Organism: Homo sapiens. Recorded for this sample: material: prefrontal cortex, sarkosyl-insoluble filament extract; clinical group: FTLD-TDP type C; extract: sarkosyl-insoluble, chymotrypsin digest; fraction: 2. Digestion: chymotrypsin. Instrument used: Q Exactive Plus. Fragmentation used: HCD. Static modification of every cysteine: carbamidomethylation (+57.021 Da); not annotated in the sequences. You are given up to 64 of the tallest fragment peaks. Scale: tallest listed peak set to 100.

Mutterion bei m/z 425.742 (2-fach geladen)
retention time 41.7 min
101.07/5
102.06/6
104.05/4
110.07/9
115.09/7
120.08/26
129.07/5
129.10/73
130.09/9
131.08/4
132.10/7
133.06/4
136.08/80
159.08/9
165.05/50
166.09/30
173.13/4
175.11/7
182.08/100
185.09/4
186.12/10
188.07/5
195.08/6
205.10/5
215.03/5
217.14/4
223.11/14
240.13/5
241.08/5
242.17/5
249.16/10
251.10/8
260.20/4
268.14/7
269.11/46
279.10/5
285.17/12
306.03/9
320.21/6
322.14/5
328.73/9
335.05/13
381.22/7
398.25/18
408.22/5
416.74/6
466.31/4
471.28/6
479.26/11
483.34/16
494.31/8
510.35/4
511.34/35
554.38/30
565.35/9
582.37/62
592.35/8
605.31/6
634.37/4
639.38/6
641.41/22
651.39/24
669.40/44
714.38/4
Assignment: QRLIASY
Estimated confidence: 99%
Modified residues: none; Theoretical neutral mass: 849.4709 Da; Bond coverage: 5 of 6; Source protein: Leucine-rich PPR motif-containing protein, mitochondrial (LRPPRC, P42704); Organism: Homo sapiens; Observed mass: 849.469 Da; Stretches of unproven order: Q1-R2
Ions assigned: a1 at 101.07, int AS-28 at 131.08, immonium Y at 136.08, int AS at 159.08, y1 at 182.08, y2-18 at 251.10, b2-17 at 268.14, y2 at 269.11, b2 at 285.17, y3-18 at 322.14, b3-17 at 381.22, b3 at 398.25, precursor-18^2 at 416.74, a4 at 483.34, b4-17 at 494.31, b4 at 511.34, a5 at 554.38, b5-17 at 565.35, b5 at 582.37, a6 at 641.41, b6-18 at 651.39, b6 at 669.40